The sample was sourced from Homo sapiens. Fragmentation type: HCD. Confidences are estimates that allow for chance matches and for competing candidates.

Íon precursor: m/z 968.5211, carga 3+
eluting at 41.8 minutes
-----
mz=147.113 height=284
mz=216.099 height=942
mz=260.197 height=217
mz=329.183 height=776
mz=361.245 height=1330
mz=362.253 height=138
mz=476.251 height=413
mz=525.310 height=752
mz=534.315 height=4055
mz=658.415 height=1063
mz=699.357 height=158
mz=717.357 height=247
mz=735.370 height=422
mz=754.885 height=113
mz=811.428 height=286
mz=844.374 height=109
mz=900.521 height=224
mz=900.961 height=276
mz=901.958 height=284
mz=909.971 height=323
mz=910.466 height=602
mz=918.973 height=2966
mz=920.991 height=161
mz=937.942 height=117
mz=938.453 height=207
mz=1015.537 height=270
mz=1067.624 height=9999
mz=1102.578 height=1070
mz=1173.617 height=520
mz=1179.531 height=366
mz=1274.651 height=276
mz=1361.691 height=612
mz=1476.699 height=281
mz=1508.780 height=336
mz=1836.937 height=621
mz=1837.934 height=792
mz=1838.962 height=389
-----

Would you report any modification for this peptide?
Affirmative: carbamylation on the N-terminus.

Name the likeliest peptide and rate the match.
[Carbamyl]-RNTVVPTKKSQIFSTASDNQPTVTIK
Confidence: 90%

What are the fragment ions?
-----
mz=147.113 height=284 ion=y1
mz=216.099 height=942 ion=int(NT)
mz=260.197 height=217 ion=y2
mz=329.183 height=776 ion=int(SQI)
mz=361.245 height=1330 ion=y3
mz=362.253 height=138 ion=?
mz=476.251 height=413 ion=int(SQIF)
mz=525.310 height=752 ion=b9-H2O(2+)
mz=534.315 height=4055 ion=b9(2+)
mz=658.415 height=1063 ion=y6
mz=699.357 height=158 ion=?
mz=717.357 height=247 ion=?
mz=735.370 height=422 ion=?
mz=754.885 height=113 ion=y14(2+)
mz=811.428 height=286 ion=?
mz=844.374 height=109 ion=?
mz=900.521 height=224 ion=y8
mz=900.961 height=276 ion=?
mz=901.958 height=284 ion=?
mz=909.971 height=323 ion=y17-H2O(2+)
mz=910.466 height=602 ion=y17-NH3(2+)
mz=918.973 height=2966 ion=y17(2+)
mz=920.991 height=161 ion=?
mz=937.942 height=117 ion=?
mz=938.453 height=207 ion=?
mz=1015.537 height=270 ion=y9
mz=1067.624 height=9999 ion=b9
mz=1102.578 height=1070 ion=y10
mz=1173.617 height=520 ion=y11
mz=1179.531 height=366 ion=?
mz=1274.651 height=276 ion=y12
mz=1361.691 height=612 ion=y13
mz=1476.699 height=281 ion=?
mz=1508.780 height=336 ion=y14
mz=1836.937 height=621 ion=y17
mz=1837.934 height=792 ion=y17+i
mz=1838.962 height=389 ion=?
-----

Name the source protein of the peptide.
Endoplasmic reticulum chaperone BiP (HSPA5, P11021), residues 439 to 464.

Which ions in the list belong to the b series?
b9.

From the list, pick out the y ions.
y1, y2, y3, y6, y8, y9, y10, y11, y12, y13, y14 and y17.